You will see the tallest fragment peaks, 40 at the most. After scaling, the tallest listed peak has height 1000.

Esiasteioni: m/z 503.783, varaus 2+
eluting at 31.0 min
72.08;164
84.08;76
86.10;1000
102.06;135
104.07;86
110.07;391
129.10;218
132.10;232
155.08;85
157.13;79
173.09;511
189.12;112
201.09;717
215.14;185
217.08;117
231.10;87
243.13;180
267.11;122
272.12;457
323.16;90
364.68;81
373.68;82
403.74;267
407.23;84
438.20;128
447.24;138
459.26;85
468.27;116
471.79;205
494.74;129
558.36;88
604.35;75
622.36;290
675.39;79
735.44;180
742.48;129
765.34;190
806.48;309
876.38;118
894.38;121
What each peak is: 86.10: immonium L/I, 201.09: b2+, 173.09: a2+, 272.12: b3+, 806.48: y7+, 622.36: y5+, 403.74: y7++, 132.10: y1+, 471.79: precursor-CH4SO++, 735.44: y6+, 102.06: immonium E, 742.48: y7-CH4SO+, 468.27: y8++, 558.36: y5-CH4SO+, 459.26: y8-H2O++, 407.23: y3+, 84.08: immonium K-NH3, 604.35: y5-H2O+
Likeliest peptide: AEALSKM(+15.99)KL (0.99)
Mods: oxidation on M7
Elemental formula: C43H79N11O14S
Calculated monoisotopic mass: 1005.5529 Da
Share of listed intensity explained: 62%
Bonds covered: 6 of 8
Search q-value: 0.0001
Residues whose order the peaks leave open: S5-K6, M7-K8

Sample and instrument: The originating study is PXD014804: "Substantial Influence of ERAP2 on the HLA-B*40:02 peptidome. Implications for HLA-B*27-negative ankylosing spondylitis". The sample comes from Homo sapiens. Peptides analyzed as is, no protease digest. Spectra from Q Exactive, fragmentation method HCD.